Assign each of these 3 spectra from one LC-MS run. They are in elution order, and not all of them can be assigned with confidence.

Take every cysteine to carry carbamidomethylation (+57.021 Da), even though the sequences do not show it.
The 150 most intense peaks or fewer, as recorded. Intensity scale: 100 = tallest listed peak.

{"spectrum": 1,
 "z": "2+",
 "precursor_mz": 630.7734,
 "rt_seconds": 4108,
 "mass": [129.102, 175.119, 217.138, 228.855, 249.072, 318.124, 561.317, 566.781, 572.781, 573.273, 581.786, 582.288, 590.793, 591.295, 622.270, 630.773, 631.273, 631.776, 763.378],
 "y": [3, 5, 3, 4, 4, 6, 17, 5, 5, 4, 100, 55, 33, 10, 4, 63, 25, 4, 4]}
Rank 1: SSRS[+79.9663]SDLLCR [0.30] / SS[+79.9663]RSSDLLCR [0.30] / S[+79.9663]SRSSDLLCR [0.25]
Labelled peaks, assuming the first: y1 = 175.12, y4 = 561.32, y6 = 763.38, y2-NH3 = 318.12, prec-H3PO4²⁺ = 581.79, prec-NH3²⁺ = 622.27, prec²⁺ = 630.77, prec-H3PO4²⁺ isotope = 582.29, prec²⁺ isotope = 631.27, prec²⁺ 2nd isotope = 631.78

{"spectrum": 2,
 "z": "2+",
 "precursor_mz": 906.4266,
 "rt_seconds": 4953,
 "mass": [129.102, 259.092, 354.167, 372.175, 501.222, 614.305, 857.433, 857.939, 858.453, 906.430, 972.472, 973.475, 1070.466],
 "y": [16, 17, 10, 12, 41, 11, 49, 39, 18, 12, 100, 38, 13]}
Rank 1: EIEELKPEIAS[+79.9663]SGSSR [0.25] / EIEELKPEIASS[+79.9663]GSSR [0.25] / EIEELKPEIASSGS[+79.9663]SR [0.20] / EIEELKPEIASSGSS[+79.9663]R [0.20]
Labelled peaks, assuming the first: y10 = 1070.47, b3 = 372.18, b4 = 501.22, b5 = 614.31, y10-H3PO4 = 972.47, b3-H2O = 354.17, prec-H3PO4²⁺ = 857.43, prec²⁺ = 906.43, int EE = 259.09, prec-H3PO4²⁺ isotope = 857.94, y10-H3PO4 isotope = 973.48

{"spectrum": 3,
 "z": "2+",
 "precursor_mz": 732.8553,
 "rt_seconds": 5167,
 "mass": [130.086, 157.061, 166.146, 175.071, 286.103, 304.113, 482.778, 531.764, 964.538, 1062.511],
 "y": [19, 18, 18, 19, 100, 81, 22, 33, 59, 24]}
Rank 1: SSEVPPSIS[+79.9663]PSGIK [0.40] / SSEVPPSISPS[+79.9663]GIK [0.10] / SSEVPPS[+79.9663]ISPSGIK [0.10]
Labelled peaks, assuming the first: y10 = 1062.51, y10²⁺ = 531.76, b2 = 175.07, b3 = 304.11, y1-NH3 = 130.09, y10-H3PO4 = 964.54, y10-H3PO4²⁺ = 482.78, b2-H2O = 157.06, b3-H2O = 286.10

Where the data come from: Taxon: Caenorhabditis elegans. The study asks how C. elegans encodes a learned salt concentration, and seeks neuronal targets of the kinase PKC-1. Neuron-specific proteins were biotinylated by pan-neuronal TurboID and enriched with streptavidin. Total and phosphopeptide profiles were then compared between pkc-1 loss-of-function mutants and worms expressing gain-of-function pkc-1 pan-neuronally, in triplicate. Young adult worms sonicated in PTS buffer; biotinylated proteins enriched on streptavidin agarose; reduced, alkylated, trypsin digested, detergent removed, C18 desalted. Sample conditions: material: whole animals, neuronal proteins labelled by TurboID; genotype: pkc-1(nj3) loss of function; pan-neuronal TurboID; time: young adult; extract: streptavidin-enriched proteins, phosphopeptides. Peptides were produced with trypsin as the protease. MS2 spectra: HCD, acquired on Q Exactive HF.